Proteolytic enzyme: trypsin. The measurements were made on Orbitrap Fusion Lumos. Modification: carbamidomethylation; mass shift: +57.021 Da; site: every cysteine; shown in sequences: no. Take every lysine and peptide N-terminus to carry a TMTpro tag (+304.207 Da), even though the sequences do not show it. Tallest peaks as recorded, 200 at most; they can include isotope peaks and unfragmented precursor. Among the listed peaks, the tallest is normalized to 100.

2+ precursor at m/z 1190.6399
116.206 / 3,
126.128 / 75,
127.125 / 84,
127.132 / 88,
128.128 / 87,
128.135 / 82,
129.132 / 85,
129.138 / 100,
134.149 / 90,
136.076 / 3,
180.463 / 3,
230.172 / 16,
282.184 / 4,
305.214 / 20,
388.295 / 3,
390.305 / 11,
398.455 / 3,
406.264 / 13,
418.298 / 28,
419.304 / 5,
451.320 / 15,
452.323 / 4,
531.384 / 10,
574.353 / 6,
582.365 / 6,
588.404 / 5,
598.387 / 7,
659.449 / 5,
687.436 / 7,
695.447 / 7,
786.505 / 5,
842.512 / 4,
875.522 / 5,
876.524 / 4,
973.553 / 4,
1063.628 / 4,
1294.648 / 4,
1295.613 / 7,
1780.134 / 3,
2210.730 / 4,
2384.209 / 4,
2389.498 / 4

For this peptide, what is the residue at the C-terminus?
Lysine, i.e. K.

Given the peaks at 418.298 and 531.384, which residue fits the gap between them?
The distance between the peaks is 113.086, which fits the residue mass of leucine or isoleucine (L/I), 113.084.

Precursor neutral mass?
2379.265 Da; that is (m/z − 1.00728) times 2.

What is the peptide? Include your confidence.
IIGATDSCGDLMFLMK 99%

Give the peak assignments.
126.13 (reporter) | 127.13 (reporter) | 127.13 (reporter) | 128.13 (reporter) | 128.14 (reporter) | 129.13 (reporter) | 129.14 (reporter) | 134.15 (reporter) | 305.21 (cleaved tag) | 390.31 (a1) | 418.30 (b1) | 419.30 (b1 M+1) | 451.32 (y1) | 452.32 (y1 M+1) | 531.38 (b2) | 582.37 (y2) | 588.40 (b3) | 659.45 (b4) | 695.45 (y3) | 842.51 (y4) | 875.52 (b6) | 876.52 (b6 M+1) | 973.55 (y5) | 1294.65 (b10)

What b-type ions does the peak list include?
b1, b2, b3, b4, b6 and b10.

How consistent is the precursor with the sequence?
From the calculated m/z, 1190.6321, an error of +6.5 ppm follows.

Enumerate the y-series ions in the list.
y1, y2, y3, y4 and y5.